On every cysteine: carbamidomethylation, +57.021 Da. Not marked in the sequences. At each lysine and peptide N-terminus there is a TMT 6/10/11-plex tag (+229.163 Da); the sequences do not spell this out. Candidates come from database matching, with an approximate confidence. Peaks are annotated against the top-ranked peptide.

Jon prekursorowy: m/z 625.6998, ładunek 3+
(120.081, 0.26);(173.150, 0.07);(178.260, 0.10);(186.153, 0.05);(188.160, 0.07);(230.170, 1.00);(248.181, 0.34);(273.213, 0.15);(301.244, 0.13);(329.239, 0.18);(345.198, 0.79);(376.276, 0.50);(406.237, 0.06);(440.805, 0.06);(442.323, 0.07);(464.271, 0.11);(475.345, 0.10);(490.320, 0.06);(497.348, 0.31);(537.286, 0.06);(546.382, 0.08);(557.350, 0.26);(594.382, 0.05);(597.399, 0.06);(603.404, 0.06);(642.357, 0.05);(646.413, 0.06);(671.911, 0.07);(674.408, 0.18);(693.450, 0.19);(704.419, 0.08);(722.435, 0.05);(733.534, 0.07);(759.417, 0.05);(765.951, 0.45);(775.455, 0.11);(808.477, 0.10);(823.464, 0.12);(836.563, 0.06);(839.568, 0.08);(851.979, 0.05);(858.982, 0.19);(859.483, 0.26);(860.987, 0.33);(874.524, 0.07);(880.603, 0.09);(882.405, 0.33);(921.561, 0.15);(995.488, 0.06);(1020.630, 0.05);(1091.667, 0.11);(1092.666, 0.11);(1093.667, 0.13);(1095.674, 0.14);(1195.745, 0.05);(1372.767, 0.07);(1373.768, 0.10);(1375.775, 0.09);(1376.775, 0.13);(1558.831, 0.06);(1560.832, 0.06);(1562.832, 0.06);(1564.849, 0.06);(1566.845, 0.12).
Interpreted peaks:
- tag ion, 230.170
- b1, 345.198
- y1, 376.276
- y9++, 765.951
- b6, 882.405
- y4++, 497.348
- immonium F, 120.081
- y3, 880.603
- y7++, 671.911
- y2, 733.534
- b7, 995.488
- y3++, 440.805
- y6, 1195.745
- y8++, 722.435
Potential peptides:
- N(+0.98)STFSDIFKK [very strong, 99%]
Theoretical neutral mass: 1874.0758 Da
Precursor error: +0.9 ppm
Explained intensity: 43%
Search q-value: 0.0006
Protein's organism: Cricetulus griseus
Order not shown by the fragments: S5-D6

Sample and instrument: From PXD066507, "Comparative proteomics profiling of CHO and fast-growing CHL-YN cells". Sample origin: Cricetulus griseus. Recorded for this sample: tmt channels: CHO-K1-IgG cells, CHL-YN-IgG cells, lung tissue (triplicates); fraction: 12. Digestion was done with trypsin. Instrument = Orbitrap Fusion Lumos; fragmentation = HCD.